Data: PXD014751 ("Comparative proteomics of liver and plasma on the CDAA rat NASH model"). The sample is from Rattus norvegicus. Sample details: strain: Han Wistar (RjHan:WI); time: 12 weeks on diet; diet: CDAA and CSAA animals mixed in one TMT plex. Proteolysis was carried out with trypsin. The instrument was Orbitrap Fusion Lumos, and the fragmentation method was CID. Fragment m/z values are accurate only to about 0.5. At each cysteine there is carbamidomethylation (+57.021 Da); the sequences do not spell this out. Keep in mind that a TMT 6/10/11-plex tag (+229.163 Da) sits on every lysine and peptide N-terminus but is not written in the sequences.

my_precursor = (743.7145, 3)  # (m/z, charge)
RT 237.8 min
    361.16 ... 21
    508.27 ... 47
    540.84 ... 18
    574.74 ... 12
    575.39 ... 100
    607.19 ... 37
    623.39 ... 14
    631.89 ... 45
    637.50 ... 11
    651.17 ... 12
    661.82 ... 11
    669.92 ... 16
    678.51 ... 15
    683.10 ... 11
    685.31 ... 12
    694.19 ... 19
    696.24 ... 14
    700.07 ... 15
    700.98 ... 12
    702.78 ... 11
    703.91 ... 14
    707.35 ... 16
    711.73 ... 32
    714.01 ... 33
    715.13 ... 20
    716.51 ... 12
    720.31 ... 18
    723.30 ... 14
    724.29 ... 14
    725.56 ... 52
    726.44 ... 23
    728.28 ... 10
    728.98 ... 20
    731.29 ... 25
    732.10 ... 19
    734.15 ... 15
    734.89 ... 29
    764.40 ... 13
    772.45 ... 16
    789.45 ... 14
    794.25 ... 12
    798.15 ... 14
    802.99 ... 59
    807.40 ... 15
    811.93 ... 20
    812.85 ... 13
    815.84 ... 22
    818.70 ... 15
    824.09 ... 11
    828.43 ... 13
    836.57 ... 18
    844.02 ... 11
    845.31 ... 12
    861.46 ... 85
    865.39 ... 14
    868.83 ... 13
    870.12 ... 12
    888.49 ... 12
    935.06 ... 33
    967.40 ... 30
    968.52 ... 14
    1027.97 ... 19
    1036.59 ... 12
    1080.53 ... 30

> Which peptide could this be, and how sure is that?
FQCVTGNIICSIVFGER [99%]

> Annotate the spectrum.
361.16 y3, 508.27 y4, 540.84 y9(2+), 575.39 b8(2+), 607.19 y5, 631.89 b9(2+), 683.10 y12(2+), 711.73 b10(2+), 720.31 y6, 764.40 b4, 802.99 b12-18(2+), 807.40 y7, 811.93 b12(2+), 861.46 b13(2+), 865.39 b5, 935.06 b14(2+), 967.40 y8, 968.52 y8 13C, 1027.97 b16(2+), 1080.53 y9

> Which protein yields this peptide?
Cytochrome P450 2B3 (Cyp2b3, P13107), residues 171 to 187.